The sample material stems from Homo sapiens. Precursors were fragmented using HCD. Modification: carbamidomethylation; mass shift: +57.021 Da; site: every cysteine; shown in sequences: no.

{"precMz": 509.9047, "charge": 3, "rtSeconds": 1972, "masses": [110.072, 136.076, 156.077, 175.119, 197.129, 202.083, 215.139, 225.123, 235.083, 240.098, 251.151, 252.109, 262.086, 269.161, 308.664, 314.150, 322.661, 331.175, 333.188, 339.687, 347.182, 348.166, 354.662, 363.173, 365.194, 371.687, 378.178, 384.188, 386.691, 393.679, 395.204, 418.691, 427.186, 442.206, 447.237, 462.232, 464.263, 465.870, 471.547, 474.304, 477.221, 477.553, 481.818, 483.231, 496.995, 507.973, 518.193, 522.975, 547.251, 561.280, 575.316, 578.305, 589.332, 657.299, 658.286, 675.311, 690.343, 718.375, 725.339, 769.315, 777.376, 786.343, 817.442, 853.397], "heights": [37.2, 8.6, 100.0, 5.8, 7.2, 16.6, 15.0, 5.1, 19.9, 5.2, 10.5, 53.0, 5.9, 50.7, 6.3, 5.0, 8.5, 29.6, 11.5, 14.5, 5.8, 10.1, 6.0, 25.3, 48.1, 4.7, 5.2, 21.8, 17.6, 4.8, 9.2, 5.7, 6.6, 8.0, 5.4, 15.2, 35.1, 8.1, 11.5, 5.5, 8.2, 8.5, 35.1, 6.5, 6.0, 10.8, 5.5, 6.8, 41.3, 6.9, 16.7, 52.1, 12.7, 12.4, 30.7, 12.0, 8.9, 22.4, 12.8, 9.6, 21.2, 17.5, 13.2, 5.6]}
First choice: NHLVNM(ox)QQYDLH - 0.99
PTMs: oxidation on M6; Monoisotopic mass: 1526.6936 Da; Share of listed intensity explained: 61%; Cleavages seen: 10 of 11; From protein: CCR4-NOT transcription complex subunit 1 (CNOT1, A5YKK6); Organism: Homo sapiens; Neutral mass: 1526.692 Da; Order not shown by the fragments: N1-H2
Fragment assignments: 156.077 -> y(1) | 252.109 -> b(2) | 578.305 -> b(5) | 269.161 -> y(2) | 365.194 -> b(3) | 547.251 -> y(4) | 110.072 -> imm(H) | 464.263 -> b(4) | 658.286 -> y(5)-NH3 | 363.173 -> b(6) 2+ | 384.188 -> y(3) | 235.083 -> b(2)-NH3 | 786.343 -> y(6)-NH3 | 725.339 -> b(6) | 657.299 -> y(5)-H2O | 675.311 -> y(5) | 251.151 -> y(2)-H2O | 348.166 -> b(3)-NH3 | 136.076 -> imm(Y) | 561.280 -> b(5)-NH3 | 354.662 -> b(6)-NH3 2+ | 262.086 -> int NM(ox) | 347.182 -> b(3)-H2O | 418.691 -> b(7)-NH3 2+ | 853.397 -> b(7) | 447.237 -> b(4)-NH3 | 393.679 -> y(6)-NH3 2+